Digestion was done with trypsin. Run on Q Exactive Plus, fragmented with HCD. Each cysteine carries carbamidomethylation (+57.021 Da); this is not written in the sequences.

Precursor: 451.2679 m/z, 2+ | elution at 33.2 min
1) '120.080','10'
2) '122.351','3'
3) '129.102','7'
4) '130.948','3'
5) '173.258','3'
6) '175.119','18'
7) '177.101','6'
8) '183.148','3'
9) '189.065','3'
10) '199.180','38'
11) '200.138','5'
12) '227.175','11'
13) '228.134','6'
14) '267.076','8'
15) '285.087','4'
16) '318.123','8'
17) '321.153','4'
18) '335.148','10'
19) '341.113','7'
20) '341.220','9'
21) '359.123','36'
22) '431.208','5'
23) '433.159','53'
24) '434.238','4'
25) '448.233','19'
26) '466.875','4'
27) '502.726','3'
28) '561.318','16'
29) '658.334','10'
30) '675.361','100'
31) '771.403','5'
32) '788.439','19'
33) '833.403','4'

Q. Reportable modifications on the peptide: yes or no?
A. None to report.

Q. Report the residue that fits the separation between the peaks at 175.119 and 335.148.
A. The gap is 160.029, which matches cysteine (C) with carbamidomethylation, residue mass 160.031.

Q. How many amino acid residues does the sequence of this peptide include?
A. It has 7 residues.

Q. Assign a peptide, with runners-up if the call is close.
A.
1. LLNLLCR (99%)

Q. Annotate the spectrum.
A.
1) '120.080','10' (unassigned)
2) '122.351','3' (unassigned)
3) '129.102','7' (unassigned)
4) '130.948','3' (unassigned)
5) '173.258','3' (unassigned)
6) '175.119','18' (y1)
7) '177.101','6' (unassigned)
8) '183.148','3' (unassigned)
9) '189.065','3' (unassigned)
10) '199.180','38' (a2)
11) '200.138','5' (LN-CO internal)
12) '227.175','11' (b2)
13) '228.134','6' (LN internal)
14) '267.076','8' (unassigned)
15) '285.087','4' (unassigned)
16) '318.123','8' (y2-NH3)
17) '321.153','4' (unassigned)
18) '335.148','10' (y2)
19) '341.113','7' (unassigned)
20) '341.220','9' (b3)
21) '359.123','36' (unassigned)
22) '431.208','5' (y3-NH3)
23) '433.159','53' (unassigned)
24) '434.238','4' (unassigned)
25) '448.233','19' (y3)
26) '466.875','4' (unassigned)
27) '502.726','3' (unassigned)
28) '561.318','16' (y4)
29) '658.334','10' (y5-NH3)
30) '675.361','100' (y5)
31) '771.403','5' (unassigned)
32) '788.439','19' (y6)
33) '833.403','4' (unassigned)

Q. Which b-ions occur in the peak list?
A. b2 and b3.